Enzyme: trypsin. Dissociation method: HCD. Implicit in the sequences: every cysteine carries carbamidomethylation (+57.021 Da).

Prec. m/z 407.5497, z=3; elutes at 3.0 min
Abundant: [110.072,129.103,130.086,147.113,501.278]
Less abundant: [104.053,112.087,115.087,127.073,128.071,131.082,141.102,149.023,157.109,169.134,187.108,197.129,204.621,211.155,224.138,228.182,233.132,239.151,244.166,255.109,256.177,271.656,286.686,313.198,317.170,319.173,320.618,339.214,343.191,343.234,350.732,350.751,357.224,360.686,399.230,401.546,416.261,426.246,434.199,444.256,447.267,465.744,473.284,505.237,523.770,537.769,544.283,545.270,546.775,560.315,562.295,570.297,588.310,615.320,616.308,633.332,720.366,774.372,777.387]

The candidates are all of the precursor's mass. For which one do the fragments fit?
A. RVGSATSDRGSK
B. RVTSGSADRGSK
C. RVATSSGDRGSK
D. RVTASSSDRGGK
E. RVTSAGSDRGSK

Final answer: B, RVTSGSADRGSK. b and y ions matched in the spectrum: 9 for A, 17 for B, 8 for C, 5 for D and 11 for E.

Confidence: high
Peaks accounted for:
* 112.087 = R-NH3 immonium
* 129.103 = y1-H2O
* 130.086 = y1-NH3
* 147.113 = y1
* 224.138 = y4²⁺
* 228.182 = a2
* 239.151 = b2-NH3
* 256.177 = b2
* 317.170 = y6²⁺
* 339.214 = b3-H2O
* 357.224 = b3
* 360.686 = y7²⁺
* 401.546 = parent-H2O³⁺
* 416.261 = a4
* 426.246 = b4-H2O
* 444.256 = b4
* 447.267 = y4
* 465.744 = b9²⁺
* 473.284 = a5
* 501.278 = b5
* 523.770 = y11-H2O²⁺
* 537.769 = b11²⁺
* 544.283 = y5-H2O
* 545.270 = y5-NH3
* 560.315 = a6
* 562.295 = y5
* 570.297 = b6-H2O
* 588.310 = b6
* 615.320 = y6-H2O
* 616.308 = y6-NH3
* 633.332 = y6
* 720.366 = y7
* 774.372 = b8
* 777.387 = y8